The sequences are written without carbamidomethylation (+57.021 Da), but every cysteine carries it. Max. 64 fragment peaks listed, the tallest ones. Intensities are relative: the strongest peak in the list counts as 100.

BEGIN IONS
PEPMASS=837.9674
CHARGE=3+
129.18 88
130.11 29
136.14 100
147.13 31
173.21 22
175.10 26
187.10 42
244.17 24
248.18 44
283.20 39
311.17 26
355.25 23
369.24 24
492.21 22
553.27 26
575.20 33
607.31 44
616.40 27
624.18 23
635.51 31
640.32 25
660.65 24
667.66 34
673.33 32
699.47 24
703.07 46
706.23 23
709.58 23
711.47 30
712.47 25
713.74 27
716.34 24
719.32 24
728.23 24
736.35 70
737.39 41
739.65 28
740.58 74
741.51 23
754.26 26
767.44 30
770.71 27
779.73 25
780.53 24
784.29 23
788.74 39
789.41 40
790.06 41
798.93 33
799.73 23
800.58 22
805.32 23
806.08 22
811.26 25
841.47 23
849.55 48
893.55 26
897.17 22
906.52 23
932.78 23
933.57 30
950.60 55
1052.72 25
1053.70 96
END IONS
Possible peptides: {"SDGVKESS(ph)ES(ph)T(ph)NTTIEDEDTK": "10%", "S(ph)DGVKES(ph)SES(ph)TNTTIEDEDTK": "10%", "S(ph)DGVKESS(ph)ES(ph)TNTTIEDEDTK": "10%", "S(ph)DGVKES(ph)S(ph)ESTNTTIEDEDTK": "5%", "another sequence or form": "65%"}
The site of the modification is ambiguous.
Assignments (best match):
ion	m/z
y1-H2O	129.18
y6	736.35
y8	950.60
y7	849.55
y2	248.18
y5	607.31
y6 13C	737.39
y1	147.13
y19+++	770.71
b6	616.40
a2	175.10
b5++	244.17
precursor-H3PO4+++	805.32
y4	492.21

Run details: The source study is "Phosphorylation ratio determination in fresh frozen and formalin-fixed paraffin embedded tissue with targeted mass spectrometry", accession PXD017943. The sample originates from Homo sapiens. Sample details: material: fresh frozen brain tissue; clinical group: normal brain. Recorded on Orbitrap Fusion Lumos. The fragment scans are low resolution (about ±0.5 m/z).